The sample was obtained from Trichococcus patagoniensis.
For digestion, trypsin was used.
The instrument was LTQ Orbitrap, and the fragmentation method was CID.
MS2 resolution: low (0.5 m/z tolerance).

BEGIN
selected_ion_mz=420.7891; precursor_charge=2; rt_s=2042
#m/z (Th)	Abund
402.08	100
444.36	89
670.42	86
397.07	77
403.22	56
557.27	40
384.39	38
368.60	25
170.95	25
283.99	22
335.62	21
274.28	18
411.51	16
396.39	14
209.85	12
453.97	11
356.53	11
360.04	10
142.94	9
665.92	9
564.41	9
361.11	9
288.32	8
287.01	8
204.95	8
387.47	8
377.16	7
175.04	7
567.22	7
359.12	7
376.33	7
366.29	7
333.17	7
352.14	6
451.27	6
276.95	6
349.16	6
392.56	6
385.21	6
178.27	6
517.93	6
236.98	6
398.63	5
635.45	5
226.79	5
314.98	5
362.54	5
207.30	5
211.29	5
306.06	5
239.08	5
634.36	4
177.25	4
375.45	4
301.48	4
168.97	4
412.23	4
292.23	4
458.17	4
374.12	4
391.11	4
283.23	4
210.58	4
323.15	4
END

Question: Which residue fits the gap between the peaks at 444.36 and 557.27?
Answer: The spacing comes out at 112.91. That corresponds to leucine or isoleucine (L/I), residue mass 113.08.

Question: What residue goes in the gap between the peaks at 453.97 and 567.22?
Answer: The residue matching the gap of 113.25 is leucine or isoleucine (L/I), residue mass 113.08.

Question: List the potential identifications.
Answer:
1) AVLLGIVR, 99%

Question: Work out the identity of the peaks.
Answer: 175.04 (y1), 274.28 (y2), 444.36 (y4), 557.27 (y5), 670.42 (y6), 335.62 (y6^2), 170.95 (b2), 283.99 (b3), 397.07 (b4), 453.97 (b5), 567.22 (b6), 142.94 (a2), 411.51 (prec-H2O^2)

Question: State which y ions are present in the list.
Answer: y1, y2, y4, y5 and y6.

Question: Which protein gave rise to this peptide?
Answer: Branched-chain amino acid aminotransferase (C8U37_12511, A0A2T5IAU0), residues 191 to 198.

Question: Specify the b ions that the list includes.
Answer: b2, b3, b4, b5 and b6.

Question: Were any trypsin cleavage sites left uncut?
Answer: Missed sites: 0.